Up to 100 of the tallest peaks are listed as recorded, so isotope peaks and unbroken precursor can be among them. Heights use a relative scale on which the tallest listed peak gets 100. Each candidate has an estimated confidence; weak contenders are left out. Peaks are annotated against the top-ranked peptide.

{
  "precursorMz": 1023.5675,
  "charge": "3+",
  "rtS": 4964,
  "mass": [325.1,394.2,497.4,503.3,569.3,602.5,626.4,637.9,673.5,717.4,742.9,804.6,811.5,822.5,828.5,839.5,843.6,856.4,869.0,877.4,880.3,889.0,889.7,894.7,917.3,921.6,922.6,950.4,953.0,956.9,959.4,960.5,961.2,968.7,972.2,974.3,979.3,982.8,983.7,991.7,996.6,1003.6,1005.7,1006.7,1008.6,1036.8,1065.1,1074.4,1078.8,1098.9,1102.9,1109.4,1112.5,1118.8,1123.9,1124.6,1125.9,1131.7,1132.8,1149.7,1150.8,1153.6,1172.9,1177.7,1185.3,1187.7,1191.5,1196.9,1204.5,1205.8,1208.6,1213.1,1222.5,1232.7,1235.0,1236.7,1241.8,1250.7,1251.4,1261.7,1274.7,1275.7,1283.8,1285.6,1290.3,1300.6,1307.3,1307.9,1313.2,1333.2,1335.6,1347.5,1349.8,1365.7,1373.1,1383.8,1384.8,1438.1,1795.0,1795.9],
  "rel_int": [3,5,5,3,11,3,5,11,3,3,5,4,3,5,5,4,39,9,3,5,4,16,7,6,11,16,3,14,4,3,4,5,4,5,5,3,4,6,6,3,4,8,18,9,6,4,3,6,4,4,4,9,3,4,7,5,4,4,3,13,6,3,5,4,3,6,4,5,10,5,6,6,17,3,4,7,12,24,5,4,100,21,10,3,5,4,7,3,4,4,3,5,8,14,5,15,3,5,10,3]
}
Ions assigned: [(503.3, "y5"), (602.5, "y6"), (673.5, "y7"), (950.4, "y9"), (1177.7, "y11"), (1274.7, "y12"), (637.9, "y12^2"), (843.6, "y17^2"), (917.3, "y18^2"), (960.5, "y19^2"), (1222.5, "y24^2"), (1250.7, "y25^2"), (1307.3, "y26^2"), (569.3, "b5"), (626.4, "b6"), (822.5, "b8"), (921.6, "b9"), (1149.7, "b11"), (1236.7, "b12"), (1383.8, "b13"), (1795.0, "b18"), (1003.6, "b20^2"), (1283.8, "b25^2"), (1333.2, "b26^2"), (1241.8, "y25-18^2"), (1131.7, "b11-18"), (889.0, "b18-18^2"), (922.6, "b9 M+1"), (1132.8, "b11-18 M+1"), (1150.8, "b11 M+1"), (1275.7, "y12 M+1"), (1384.8, "b13 M+1"), (1795.9, "b18 M+1")]
Best hit: LTQIIGPVVDISFPAGSVPNIYNAVVISGK - very high, 99%
Modified residues: none | Precursor mass error: -4.9 ppm | Bonds covered: 16 of 29 | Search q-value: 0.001 | Order taken from the database: L1-I4, P7-V8, D10-I11, P14-V18, Y22-N23, I27-K30

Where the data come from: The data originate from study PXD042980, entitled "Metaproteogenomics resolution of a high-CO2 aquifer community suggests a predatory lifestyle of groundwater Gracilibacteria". Experimental condition: organism: groundwater microbial community; material: filtered groundwater biomass; setting: high-CO2 cold-water geyser groundwater; extract: SDS protein extract, in-gel tryptic digest. The protease here was trypsin. Instrument: LTQ Orbitrap Elite (fragmentation by CID). Fragments were measured at unit resolution, so match them within 0.5 m/z.